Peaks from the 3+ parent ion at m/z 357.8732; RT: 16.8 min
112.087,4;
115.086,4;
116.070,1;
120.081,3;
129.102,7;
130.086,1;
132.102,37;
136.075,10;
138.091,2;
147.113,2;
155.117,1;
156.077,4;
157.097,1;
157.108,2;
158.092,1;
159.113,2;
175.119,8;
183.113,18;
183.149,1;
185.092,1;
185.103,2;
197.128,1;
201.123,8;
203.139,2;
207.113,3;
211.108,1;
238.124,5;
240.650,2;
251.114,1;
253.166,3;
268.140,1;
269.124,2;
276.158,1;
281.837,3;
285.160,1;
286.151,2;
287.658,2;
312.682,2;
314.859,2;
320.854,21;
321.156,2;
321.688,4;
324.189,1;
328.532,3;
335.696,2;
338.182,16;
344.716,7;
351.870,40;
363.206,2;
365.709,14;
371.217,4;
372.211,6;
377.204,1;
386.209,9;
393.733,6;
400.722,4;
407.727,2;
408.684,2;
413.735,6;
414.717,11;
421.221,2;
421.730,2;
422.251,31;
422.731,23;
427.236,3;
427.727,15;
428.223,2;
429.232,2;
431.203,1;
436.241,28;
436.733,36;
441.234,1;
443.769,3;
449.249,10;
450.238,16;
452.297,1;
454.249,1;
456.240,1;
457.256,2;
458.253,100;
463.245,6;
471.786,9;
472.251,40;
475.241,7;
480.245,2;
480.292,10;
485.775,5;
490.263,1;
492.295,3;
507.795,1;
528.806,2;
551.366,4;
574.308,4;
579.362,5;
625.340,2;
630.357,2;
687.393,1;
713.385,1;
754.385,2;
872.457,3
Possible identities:
1. EVLRVHYR [99%]
Elemental formula: C48H78N16O12; Calculated monoisotopic mass: 1070.5985 Da; Explained intensity: 29%; Observed mass: 1070.598 Da; Stretches of unproven order: none
Peaks accounted for: 175.12 y1; 338.18 y2; 475.24 y3; 238.12 y3 2+; 574.31 y4; 287.66 y4 2+; 365.71 y5 2+; 422.25 y6 2+; 281.84 y6 3+; 471.79 y7 2+; 314.86 y7 3+; 449.25 b7 2+; 157.11 y1-H2O; 158.09 y1-NH3; 321.16 y2-NH3; 713.39 y5-NH3; 413.74 y6-NH3 2+; 211.11 b2-H2O; 324.19 b3-H2O; 480.29 b4-H2O; 240.65 b4-H2O 2+; 579.36 b5-H2O; 201.12 a2; 351.87 p-H2O 3+; 112.09 immonium R-NH3; 136.08 immonium Y

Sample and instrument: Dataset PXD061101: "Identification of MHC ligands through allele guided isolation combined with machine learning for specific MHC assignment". The sample was obtained from Homo sapiens. Sample details: strain: LP-1; material: cell line MHC class I immunopeptides; extract: sequential acetonitrile elution (mix). Protease digestion: not performed. For these measurements the instrument was Q Exactive and fragmentation was done by HCD.